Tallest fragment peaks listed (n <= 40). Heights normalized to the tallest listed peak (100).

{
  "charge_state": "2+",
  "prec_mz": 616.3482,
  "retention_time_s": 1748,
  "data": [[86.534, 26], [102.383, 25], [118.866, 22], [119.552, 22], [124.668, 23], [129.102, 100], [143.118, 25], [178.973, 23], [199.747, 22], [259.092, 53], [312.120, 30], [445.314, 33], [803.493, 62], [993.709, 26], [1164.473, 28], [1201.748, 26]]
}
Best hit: EEAVSASLKGLK, fairly high, 90%
Modifications: none | Elemental formula: C53H94N14O19 | Calculated monoisotopic mass: 1230.6820 Da | Mass error: -0.1 ppm | Bonds covered: 3 of 11 | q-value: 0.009 | From protein: Lumican (Lum, P51886) | Observed mass: 1230.682 Da | Order not fixed by the main ion series: A3-V4, S5-L8, K9-K12
Marked peaks: y1-H2O at 129.102 | b2 at 259.092 | b3-H2O at 312.120 | y4 at 445.314 | y8 at 803.493

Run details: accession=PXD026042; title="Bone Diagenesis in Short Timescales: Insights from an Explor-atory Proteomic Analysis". The sample is from Rattus rattus. Experimental condition: material: limb bone; extract: acid-insoluble guanidine hydrochloride extract. The protease here was trypsin. These spectra were measured on Q Exactive HF.